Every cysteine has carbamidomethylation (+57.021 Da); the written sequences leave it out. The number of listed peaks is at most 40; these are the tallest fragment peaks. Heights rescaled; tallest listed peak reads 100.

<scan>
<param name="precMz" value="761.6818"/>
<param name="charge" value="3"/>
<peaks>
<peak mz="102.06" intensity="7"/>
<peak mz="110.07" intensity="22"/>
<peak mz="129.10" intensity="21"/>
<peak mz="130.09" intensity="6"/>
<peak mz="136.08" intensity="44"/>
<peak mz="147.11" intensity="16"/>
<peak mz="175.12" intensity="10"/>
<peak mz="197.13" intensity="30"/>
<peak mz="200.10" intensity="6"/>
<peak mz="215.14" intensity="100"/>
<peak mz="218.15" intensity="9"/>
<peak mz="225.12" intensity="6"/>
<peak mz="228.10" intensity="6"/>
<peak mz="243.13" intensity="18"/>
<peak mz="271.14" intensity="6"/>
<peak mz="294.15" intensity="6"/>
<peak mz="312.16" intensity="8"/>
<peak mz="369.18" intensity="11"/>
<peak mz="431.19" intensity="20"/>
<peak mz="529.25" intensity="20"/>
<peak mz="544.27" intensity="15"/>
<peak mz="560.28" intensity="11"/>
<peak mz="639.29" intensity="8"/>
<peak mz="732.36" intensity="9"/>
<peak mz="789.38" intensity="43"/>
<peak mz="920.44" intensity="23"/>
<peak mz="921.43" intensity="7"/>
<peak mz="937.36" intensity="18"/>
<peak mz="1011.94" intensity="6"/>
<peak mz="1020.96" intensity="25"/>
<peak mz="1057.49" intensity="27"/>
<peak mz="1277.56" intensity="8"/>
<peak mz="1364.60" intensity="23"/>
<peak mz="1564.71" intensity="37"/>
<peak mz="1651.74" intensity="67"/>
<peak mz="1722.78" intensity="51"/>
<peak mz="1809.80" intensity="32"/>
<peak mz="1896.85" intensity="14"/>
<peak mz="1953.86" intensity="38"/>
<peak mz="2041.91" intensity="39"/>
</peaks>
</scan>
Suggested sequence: ELSGSSASSLSGYHMGGNSEVAR [0.99]
PTMs: none
Calculated mass: 2282.0233 Da
Mass error: +0.1 ppm
Cleavages seen: 14 of 22
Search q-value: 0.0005
Protein: Fibronectin type-III domain-containing protein (Tb09.160.0650, Q38FX4)
Organism: Trypanosoma brucei
Observed mass: 2282.024 Da
Residues the ladder does not order: E1-L2, S9-L10, G12-Y13, G17-S19, E20-A22
Peaks accounted for: 175.12 y1, 732.36 y7, 789.38 y8, 920.44 y9, 1057.49 y10, 529.25 y10++, 1277.56 y12, 639.29 y12++, 1364.60 y13, 1564.71 y15, 1651.74 y16, 1722.78 y17, 1896.85 y19, 1953.86 y20, 1020.96 y21++, 243.13 b2, 1809.80 b19, 544.27 y5-NH3, 1011.94 y21-H2O++, 225.12 b2-H2O, 312.16 b3-H2O, 369.18 b4-H2O, 102.06 a1, 215.14 a2, 110.07 immonium H, 136.08 immonium Y

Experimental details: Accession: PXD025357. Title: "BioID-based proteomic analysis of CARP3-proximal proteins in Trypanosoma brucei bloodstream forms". Taxon: Trypanosoma brucei. Recorded for this sample: material: cells; time: bloodstream form. The proteins were cleaved with trypsin. Instrument of acquisition: Q Exactive. Peaks come from MaxQuant's processed lists, in which most multiply charged fragments are given as 1+.